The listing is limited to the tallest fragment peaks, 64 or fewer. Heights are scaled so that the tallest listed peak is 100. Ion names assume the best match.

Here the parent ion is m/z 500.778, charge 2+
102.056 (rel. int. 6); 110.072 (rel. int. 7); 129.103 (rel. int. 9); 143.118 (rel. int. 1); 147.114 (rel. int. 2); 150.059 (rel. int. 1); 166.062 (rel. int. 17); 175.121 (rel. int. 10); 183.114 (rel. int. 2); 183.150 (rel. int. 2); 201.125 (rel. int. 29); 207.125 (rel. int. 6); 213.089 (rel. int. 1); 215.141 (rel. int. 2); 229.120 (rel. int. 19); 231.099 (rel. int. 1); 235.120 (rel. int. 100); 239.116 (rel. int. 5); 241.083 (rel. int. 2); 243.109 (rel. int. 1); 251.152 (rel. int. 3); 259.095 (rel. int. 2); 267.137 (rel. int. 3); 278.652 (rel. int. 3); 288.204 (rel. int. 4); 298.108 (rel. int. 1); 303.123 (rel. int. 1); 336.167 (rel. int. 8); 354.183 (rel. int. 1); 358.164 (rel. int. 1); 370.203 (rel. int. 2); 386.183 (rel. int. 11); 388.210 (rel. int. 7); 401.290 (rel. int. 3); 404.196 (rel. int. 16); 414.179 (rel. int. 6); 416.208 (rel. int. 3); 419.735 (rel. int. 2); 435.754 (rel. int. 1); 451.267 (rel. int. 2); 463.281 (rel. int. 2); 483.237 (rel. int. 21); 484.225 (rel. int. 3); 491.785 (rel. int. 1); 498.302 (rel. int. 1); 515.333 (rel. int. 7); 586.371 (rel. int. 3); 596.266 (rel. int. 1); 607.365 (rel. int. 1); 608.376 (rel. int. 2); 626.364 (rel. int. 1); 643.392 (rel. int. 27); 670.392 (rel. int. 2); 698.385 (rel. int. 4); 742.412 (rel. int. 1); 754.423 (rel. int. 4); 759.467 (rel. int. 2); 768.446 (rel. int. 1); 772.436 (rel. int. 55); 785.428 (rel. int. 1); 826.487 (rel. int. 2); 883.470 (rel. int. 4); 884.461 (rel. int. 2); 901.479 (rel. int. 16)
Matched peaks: y1 (175.121), y2 (288.204), y3 (401.290), y4 (515.333), y5 (586.371), y6 (643.392), y7 (772.436), y8 (901.479), b2 (229.120), b3 (358.164), y4-NH3 (498.302), y6-NH3 (626.364), y7-H2O (754.423), y8-H2O (883.470), y8-NH3 (884.461), a2 (201.125), internal GAN (243.109), immonium E (102.056)
Peptide matches:
- VEEGANIIR (0.99)
Modifications: none; Chemical formula: C42H73N13O15; Calculated mass: 999.5349 Da; Share of listed intensity explained: 41%; Residues the ladder does not order: none

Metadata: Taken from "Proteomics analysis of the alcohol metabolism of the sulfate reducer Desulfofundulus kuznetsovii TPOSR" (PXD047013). Sample species: Desulfofundulus sp. TPOSR. Recorded for this sample: strain: TPOSR (DSM 110707); genome: GCF_011393055.1; material: cells; treatment: methanol (20 mM) as electron donor; time: mid-exponential phase. Peptides were generated by digestion with trypsin. The spectra come from Orbitrap Exploris 480, and fragmentation was by HCD.